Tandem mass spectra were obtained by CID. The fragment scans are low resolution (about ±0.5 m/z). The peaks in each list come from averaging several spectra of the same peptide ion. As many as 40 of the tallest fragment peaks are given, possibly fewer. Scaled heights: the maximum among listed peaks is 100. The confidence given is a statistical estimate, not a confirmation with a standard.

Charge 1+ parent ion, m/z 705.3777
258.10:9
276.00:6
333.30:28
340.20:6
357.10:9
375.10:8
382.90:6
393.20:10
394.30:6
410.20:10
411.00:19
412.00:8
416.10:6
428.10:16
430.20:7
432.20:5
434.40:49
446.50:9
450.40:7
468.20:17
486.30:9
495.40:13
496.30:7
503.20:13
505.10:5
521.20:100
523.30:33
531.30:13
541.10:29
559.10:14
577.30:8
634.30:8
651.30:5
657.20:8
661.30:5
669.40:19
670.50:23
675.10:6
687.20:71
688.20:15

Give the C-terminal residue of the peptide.
That is lysine (K).

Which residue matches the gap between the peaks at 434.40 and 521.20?
The gap comes to 86.80. The residue that fits is serine (S), residue mass 87.03.

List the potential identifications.
ALSTGEK (99%)

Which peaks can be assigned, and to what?
* 333.30 = y_3
* 434.40 = y_4
* 521.20 = y_5
* 559.10 = b_6
* 258.10 = y_2-H2O
* 503.20 = y_5-H2O
* 531.30 = a_6
* 687.20 = precursor-H2O

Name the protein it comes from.
Peptidyl-prolyl cis-trans isomerase A-like 4F (PPIAL4F, P0DN26), residues 38 to 44 (other genes whose proteins hold it: 7).

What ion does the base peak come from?
The peak at m/z 521.20 is y_5: the last 5 residues (STGEK), charge 1+.